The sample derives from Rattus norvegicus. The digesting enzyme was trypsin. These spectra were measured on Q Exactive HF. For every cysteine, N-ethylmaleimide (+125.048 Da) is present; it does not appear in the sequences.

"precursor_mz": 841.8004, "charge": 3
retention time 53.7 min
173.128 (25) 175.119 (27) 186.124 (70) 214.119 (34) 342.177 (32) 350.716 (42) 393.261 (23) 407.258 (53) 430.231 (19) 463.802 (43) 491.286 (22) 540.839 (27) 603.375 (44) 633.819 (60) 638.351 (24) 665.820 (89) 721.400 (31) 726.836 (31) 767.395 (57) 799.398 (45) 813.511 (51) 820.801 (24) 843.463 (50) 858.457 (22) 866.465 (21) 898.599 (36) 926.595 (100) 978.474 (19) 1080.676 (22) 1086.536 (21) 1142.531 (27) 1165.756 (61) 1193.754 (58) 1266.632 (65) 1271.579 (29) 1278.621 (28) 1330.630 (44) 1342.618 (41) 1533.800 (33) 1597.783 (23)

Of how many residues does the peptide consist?
The peptide is 22 residues long.

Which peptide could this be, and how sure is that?
HRIPVPILPGLPM(+15.99)NNHGNYIVR - 0.99

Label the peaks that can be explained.
y1+ (175.119); b6++ (350.716); b3+ (407.258); b8++ (463.802); b10++ (540.839); b5+ (603.375); y11-CH4SO++ (633.819); y11++ (665.820); y6+ (721.400); y14++ (799.398); b7+ (813.511); y7+ (858.457); a8+ (898.599); b8+ (926.595); b10+ (1080.676); y9+ (1086.536); a11+ (1165.756); b11+ (1193.754); y11-CH4SO+ (1266.632); y11+ (1330.630); y14-CH4SO+ (1533.800); y14+ (1597.783)
Likely also present: NVQAEEM(+15.99)VEFSSGLK (2+), giving b2+ (214.119); b3+ (342.177); y5+ (491.286); y6+ (638.351); y7+ (767.395); y8+ (866.465); y11+ (1271.579); y12+ (1342.618)